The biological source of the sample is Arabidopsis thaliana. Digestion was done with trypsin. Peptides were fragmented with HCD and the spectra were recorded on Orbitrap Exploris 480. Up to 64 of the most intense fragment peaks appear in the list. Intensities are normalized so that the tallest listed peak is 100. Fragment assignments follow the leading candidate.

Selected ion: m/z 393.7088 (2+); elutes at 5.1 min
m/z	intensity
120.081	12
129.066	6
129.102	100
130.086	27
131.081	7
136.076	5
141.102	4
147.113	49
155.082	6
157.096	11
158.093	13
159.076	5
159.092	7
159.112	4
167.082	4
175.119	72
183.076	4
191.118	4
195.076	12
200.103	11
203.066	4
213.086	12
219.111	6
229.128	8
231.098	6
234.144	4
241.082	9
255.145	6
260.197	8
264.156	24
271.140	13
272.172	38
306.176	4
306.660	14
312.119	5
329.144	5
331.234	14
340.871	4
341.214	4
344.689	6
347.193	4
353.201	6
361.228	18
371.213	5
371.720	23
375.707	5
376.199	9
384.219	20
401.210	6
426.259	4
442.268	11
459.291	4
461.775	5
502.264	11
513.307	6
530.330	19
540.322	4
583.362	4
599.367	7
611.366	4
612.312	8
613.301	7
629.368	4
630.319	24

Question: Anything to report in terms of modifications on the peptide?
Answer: None to report.

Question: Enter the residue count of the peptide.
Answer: 7 residues long.

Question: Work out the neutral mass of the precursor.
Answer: 785.403 Da [(m/z − 1.00728) × 2].

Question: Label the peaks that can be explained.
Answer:
ion	m/z
a2	129.10
b2	157.10
y1-NH3	158.09
y1	175.12
y2-NH3	255.15
y2	272.17
y5-H2O^2	306.66
y3	401.21
y4	502.26
y5-H2O	612.31
y5-NH3	613.30
y5	630.32

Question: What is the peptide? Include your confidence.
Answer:
* GVQTEPR	95%

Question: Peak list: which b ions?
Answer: b2.

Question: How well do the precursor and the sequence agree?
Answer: The expected m/z is 393.7089, making the error -0.2 ppm.

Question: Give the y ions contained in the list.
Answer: y1, y2, y3, y4 and y5.

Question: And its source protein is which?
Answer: Translation initiation factor IF-2, chloroplastic (At1g17220, Q9SHI1), residues 233 to 239.